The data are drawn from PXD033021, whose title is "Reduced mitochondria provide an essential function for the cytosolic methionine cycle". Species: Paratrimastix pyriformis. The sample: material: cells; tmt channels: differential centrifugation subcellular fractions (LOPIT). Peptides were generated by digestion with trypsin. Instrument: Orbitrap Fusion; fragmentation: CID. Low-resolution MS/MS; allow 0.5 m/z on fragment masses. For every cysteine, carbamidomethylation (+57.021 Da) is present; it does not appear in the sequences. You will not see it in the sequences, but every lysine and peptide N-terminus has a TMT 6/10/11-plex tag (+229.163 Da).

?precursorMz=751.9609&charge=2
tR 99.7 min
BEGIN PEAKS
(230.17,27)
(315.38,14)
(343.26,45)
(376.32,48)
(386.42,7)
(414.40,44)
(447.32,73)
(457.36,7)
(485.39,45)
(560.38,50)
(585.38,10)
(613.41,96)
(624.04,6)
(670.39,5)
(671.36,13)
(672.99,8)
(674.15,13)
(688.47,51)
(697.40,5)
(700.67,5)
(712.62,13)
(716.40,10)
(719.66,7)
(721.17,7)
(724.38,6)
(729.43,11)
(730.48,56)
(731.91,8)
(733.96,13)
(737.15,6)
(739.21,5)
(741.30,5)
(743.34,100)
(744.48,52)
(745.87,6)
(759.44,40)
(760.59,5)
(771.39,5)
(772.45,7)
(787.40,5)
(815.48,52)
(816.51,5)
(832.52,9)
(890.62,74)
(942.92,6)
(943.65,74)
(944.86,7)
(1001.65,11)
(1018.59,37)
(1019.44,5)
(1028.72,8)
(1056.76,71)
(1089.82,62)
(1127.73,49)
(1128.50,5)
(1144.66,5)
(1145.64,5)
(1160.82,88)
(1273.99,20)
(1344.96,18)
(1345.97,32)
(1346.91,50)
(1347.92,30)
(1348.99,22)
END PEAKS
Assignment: LAAQMAQIAK
Estimated confidence: 99%
Mods: only the fixed ones; Molecular formula: C61[13C]8H121N15[15N]2O17S; Theoretical neutral mass: 1501.9056 Da; Protein's organism: Paratrimastix pyriformis; Stretches of unproven order: none
Peak annotations: 376.32 is y1, 447.32 is y2, 560.38 is y3, 688.47 is y4, 759.44 is y5, 890.62 is y6, 1018.59 is y7, 1089.82 is y8, 1160.82 is y9, 343.26 is b1, 414.40 is b2, 485.39 is b3, 613.41 is b4, 815.48 is b6, 943.65 is b7, 1056.76 is b8, 1127.73 is b9, 670.39 is y4-H2O, 1001.65 is y7-NH3, 315.38 is a1, 386.42 is a2, 457.36 is a3, 585.38 is a4, 716.40 is a5, 1028.72 is a8, 743.34 is precursor-H2O^2, 760.59 is y5+i, 816.51 is b6+i, 1019.44 is y7+i